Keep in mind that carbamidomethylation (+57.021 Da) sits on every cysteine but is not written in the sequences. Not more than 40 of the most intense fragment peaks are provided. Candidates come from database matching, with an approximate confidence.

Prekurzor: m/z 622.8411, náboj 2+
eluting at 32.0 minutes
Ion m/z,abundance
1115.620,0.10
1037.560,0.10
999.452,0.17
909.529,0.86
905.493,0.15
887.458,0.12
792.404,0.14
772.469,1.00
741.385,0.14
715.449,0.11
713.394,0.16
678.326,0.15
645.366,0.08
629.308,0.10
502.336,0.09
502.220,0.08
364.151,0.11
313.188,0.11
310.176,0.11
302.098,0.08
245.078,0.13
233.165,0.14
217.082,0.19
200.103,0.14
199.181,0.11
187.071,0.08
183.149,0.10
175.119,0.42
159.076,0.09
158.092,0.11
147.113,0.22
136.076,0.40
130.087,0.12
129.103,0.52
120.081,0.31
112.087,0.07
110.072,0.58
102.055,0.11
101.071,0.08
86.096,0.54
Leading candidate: ATYHGNVTLLR - 99%
Modified residues: none
Mass error: +0.3 ppm
Share of listed intensity explained: 50%
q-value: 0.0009
Neutral mass: 1243.668 Da
Stretches of unproven order: A1-Y3, N6-V7, T8-L10
Matched peaks:
86.096: imm. L/I
110.072: imm. H
112.087: imm. R-NH3
136.076: imm. Y
158.092: y1-NH3
175.119: y1
502.336: y4
715.449: y6
772.469: y7
909.529: y8

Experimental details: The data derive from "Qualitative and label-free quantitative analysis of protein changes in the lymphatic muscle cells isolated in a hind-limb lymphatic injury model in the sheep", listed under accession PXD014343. Organism of origin: Ovis aries. Proteins were proteolysed with trypsin. The mass spectrometer used for acquisition was Q Exactive.